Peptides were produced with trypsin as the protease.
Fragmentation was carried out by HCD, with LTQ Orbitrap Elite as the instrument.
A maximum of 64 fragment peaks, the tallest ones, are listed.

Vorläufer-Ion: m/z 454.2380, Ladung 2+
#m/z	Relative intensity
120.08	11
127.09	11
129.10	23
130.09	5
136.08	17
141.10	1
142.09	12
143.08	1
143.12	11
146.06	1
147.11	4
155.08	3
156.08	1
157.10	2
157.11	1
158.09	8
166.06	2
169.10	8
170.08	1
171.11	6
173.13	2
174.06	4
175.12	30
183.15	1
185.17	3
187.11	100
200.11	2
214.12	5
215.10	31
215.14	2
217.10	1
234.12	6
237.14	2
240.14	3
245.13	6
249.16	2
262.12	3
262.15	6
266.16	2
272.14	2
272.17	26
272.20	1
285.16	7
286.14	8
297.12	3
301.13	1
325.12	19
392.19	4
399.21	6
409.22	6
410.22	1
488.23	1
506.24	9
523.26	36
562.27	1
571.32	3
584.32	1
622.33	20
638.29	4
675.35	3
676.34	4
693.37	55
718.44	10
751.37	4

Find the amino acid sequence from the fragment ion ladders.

Since the precursor at m/z 454.2380 has charge 2+, its neutral mass is 906.461 Da.

For the y series, read from the C-terminus and start from water plus a proton (19.018):
y1 175.12: +156.10 = R
y2 262.15: +87.03 = S
y3 409.22: +147.07 = F
y4 523.26: +114.04 = N
y5 622.33: +99.07 = V
y6 693.37: +71.04 = A
Subtracting the last y ion from MH+: 214.10 = a gap consistent with D + V

b series read N-terminus first; origin at a proton (1.007):
b2 215.10: +214.09 = a gap consistent with D + V
b3 286.14: +71.04 = A

Putting the steps together: <gap 214.09>AVNFSR. This is not a full sequence.

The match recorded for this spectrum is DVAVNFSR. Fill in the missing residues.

- DV: calculated 214.095, observed 214.09
Its calculated mass is 906.456 Da, and the precursor gives 906.461.

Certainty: confident
Peak annotations:
- 120.08: imm(F)
- 143.12: int. VA-CO
- 157.11: y1-H2O
- 158.09: y1-NH3
- 171.11: int. VA
- 175.12: y1
- 187.11: a2
- 214.12: int. VN
- 215.10: b2
- 234.12: int. NF-CO
- 245.13: y2-NH3
- 262.12: int. NF
- 262.15: y2
- 285.16: int. AVN
- 286.14: b3
- 392.19: y3-NH3
- 409.22: y3
- 506.24: y4-NH3
- 523.26: y4
- 622.33: y5
- 675.35: y6-H2O
- 676.34: y6-NH3
- 693.37: y6